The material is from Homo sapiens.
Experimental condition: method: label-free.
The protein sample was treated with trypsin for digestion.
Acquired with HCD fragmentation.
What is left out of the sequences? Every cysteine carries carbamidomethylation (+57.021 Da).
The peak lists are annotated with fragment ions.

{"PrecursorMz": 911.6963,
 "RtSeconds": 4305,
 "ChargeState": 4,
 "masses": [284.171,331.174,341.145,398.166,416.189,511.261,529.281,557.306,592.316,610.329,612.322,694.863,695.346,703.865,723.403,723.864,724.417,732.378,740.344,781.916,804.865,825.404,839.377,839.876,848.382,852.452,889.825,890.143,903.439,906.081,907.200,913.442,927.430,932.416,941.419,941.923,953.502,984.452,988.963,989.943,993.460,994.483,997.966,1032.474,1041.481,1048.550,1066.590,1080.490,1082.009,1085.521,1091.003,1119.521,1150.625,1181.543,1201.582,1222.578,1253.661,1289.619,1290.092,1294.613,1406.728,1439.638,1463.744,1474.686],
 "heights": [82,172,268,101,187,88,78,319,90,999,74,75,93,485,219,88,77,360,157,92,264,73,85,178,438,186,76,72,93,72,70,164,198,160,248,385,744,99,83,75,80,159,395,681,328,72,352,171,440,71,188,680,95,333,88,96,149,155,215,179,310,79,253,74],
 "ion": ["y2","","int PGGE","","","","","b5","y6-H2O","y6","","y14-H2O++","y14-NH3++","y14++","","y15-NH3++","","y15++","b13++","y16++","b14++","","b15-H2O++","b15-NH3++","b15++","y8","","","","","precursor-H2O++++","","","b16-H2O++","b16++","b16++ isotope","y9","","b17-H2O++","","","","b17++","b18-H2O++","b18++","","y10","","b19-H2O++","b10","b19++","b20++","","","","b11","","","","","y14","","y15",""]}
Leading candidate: ARDTLPQSESHQEESWLSVGPGGEITELPASAHK
Confidence: confident, 99%
Lower-ranked matches: none
Monoisotopic mass: 3642.7550 Da | Matched intensity: 72% | Observed mass: 3642.756 Da | Order not fixed by the main ion series: A1-L5, P6-S10, Q12-E13, P21-E24, E27-L28, P29-A32, H33-K34